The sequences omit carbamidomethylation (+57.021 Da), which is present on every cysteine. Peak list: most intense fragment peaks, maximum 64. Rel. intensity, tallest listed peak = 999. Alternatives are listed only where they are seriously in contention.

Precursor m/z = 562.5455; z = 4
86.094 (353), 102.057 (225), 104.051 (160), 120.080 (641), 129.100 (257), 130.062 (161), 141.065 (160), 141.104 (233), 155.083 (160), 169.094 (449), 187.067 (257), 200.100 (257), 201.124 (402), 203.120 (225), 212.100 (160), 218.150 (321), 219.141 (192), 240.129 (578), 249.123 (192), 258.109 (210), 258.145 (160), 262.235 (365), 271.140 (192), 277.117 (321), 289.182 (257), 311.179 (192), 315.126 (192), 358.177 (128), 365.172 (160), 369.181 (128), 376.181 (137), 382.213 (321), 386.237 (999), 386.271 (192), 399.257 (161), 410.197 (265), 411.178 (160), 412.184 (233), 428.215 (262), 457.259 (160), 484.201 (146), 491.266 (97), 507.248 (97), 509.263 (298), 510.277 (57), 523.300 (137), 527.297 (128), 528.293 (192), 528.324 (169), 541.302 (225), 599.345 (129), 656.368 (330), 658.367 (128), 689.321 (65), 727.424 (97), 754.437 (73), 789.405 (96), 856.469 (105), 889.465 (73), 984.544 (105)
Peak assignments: immonium L/I (86.094); immonium M (104.051); immonium F (120.080); y1-H2O (129.100); b2-H2O (169.094); internal AGA (200.100); y2-NH3 (201.124); y2 (218.150); internal AGE (258.109); internal GSL (258.145); internal AGAA (271.140); y3 (289.182); internal GEAG (315.126); internal VFE (376.181); y4 (386.237); internal IMVF (491.266); y6 (528.324); y7 (599.345); y8 (656.368); b7 (658.367); y9 (727.424); b8 (789.405); y10 (856.469)
Candidates: {"VSTGSLIMVFEVAGEAGAAAPAAK": 0.90}
Modifications: none | Monoisotopic mass: 2246.1617 Da | Explained intensity: 46% | Cleavages seen: 10 of 23 | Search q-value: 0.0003 | Protein match: Dihydrolipoyllysine-residue acetyltransferase component of pyruvate dehydrogenase complex (aceF, P06959) | Precursor neutral mass: 2246.153 Da | Order taken from the database: V1-I7, V9-G14, A23-K24

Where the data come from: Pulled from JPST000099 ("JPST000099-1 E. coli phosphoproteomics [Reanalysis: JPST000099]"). Sample: Escherichia coli. Recorded for this sample: extract: phosphopeptide enrichment. Proteins were subjected to digestion with trypsin. Measurements were performed with TripleTOF 5600 as the instrument.